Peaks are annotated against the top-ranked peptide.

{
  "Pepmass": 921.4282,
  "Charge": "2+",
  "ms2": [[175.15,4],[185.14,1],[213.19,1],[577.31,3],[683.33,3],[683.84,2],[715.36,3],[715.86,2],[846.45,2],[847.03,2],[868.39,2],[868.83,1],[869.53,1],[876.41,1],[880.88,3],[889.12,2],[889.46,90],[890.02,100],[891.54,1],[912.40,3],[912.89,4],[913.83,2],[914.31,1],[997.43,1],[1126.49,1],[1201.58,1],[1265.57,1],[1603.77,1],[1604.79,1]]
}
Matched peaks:
y1	175.15
p-18(2+)	912.40
y11(2+)	715.36
y5	577.31
b2	213.19
a2	185.14
Possible peptides:
* VLAEM(ox)REQYEAMAER - fairly high
PTMs: oxidation on M5; Elemental formula: C76H124N22O27S2; Monoisotopic mass: 1840.8448 Da; Precursor mass error: -1.6 ppm; Share of listed intensity explained: 6%; Bond coverage: 4 of 14; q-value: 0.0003; Source protein: Keratin, type I cytoskeletal 13 (KRT13, P13646); Protein positions: 273-287

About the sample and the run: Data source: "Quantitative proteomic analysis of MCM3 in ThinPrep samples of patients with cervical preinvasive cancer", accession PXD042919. Material from Homo sapiens was analysed. Sample conditions: material: cervical cytology cells (ThinPrep liquid-based sample); method: Orbitrap Fusion, DDA. The proteins had been digested by trypsin. The fragment scans are low resolution (about ±0.5 m/z).